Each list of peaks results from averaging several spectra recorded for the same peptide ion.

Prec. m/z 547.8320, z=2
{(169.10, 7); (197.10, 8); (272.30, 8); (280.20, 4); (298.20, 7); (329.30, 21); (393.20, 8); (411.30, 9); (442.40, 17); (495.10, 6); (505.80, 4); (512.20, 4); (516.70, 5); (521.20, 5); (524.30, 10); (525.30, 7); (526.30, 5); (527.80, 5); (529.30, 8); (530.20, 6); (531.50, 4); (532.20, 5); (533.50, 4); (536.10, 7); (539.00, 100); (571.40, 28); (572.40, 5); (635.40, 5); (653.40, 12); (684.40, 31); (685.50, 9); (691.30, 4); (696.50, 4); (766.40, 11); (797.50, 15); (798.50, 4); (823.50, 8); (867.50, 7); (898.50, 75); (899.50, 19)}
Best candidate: PVTLIEIGPR [99%]
Mods: none
Chemical formula: C50H87N13O14
Share of listed intensity explained: 82%
Cleavages seen: 7 of 9
Taxon: Schizosaccharomyces pombe
Order not shown by the fragments: P1-V2, P9-R10
Matched peaks: y(2)+ = 272.30, y(3)+ = 329.30, y(4)+ = 442.40, y(5)+ = 571.40, y(6)+ = 684.40, y(7)+ = 797.50, y(8)+ = 898.50, b(2)+ = 197.10, b(3)+ = 298.20, b(4)+ = 411.30, b(5)+ = 524.30, b(6)+ = 653.40, b(7)+ = 766.40, b(8)+ = 823.50, b(3)-H2O+ = 280.20, b(4)-H2O+ = 393.20, b(6)-H2O+ = 635.40, a(2)+ = 169.10, p-H2O++ = 539.00, y(5)+ isotope = 572.40, y(6)+ isotope = 685.50, y(7)+ isotope = 798.50, y(8)+ isotope = 899.50

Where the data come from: The sample under study is from Schizosaccharomyces pombe. Fragmented using CID. MS2 resolution: low (0.5 m/z tolerance).